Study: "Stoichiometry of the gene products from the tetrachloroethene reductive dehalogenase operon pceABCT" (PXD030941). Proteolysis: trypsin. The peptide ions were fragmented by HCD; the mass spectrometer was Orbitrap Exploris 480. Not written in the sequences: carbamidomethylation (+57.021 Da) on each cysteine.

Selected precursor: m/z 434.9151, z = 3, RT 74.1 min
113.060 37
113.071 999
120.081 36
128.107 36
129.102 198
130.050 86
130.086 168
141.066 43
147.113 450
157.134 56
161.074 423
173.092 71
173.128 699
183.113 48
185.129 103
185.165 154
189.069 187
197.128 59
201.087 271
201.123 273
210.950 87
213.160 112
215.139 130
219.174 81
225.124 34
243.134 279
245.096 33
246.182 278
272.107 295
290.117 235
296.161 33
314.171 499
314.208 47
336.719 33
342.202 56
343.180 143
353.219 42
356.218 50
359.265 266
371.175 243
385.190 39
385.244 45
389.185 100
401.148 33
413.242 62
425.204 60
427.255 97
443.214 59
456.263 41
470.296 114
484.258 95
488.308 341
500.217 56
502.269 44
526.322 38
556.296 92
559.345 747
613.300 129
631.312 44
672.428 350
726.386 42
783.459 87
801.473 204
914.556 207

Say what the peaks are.
559.345 -> y5, 173.128 -> internal-TV-CO, 314.171 -> internal-ELA, 147.113 -> y1, 161.074 -> a2, 672.428 -> y6, 488.308 -> y4, 272.107 -> b3-H2O, 243.134 -> internal-LE, 246.182 -> y2, 201.123 -> internal-TV, 201.087 -> internal-AE, 359.265 -> y3, 371.175 -> b4-H2O, 290.117 -> b3, 914.556 -> y8, 801.473 -> y7, 129.102 -> y1-H2O, 189.069 -> b2, 130.086 -> y1-NH3, 185.165 -> internal-VL-CO, 215.139 -> internal-LE-CO, 613.300 -> b6-H2O, 470.296 -> y4-H2O, 213.160 -> internal-VL, 185.129 -> internal-LA, 389.185 -> b4, 427.255 -> internal-LELA, 484.258 -> b5-H2O, 783.459 -> y7-H2O, 173.092 -> internal-AE-CO, 413.242 -> internal-AELV, 443.214 -> internal-ELAE, 157.134 -> internal-LA-CO, 342.202 -> internal-VLE, 356.218 -> internal-LEL, 183.113 -> internal-TV-H2O, 314.208 -> internal-TVL, 502.269 -> b5, 631.312 -> b6, 726.386 -> b7-H2O, 225.124 -> internal-LE-H2O, 296.161 -> internal-ELA-H2O, 336.719 -> y6++

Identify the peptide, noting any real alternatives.
GMTVLELAELVK
Conf.: almost certain

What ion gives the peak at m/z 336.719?
At m/z 336.719 the ion is y6++, which denotes the last 6 residues (LAELVK), charge 2+.

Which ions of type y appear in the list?
y1, y2, y3, y4, y5, y6, y7 and y8.

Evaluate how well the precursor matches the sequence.
Calc. m/z 434.9161, error -2.3 ppm.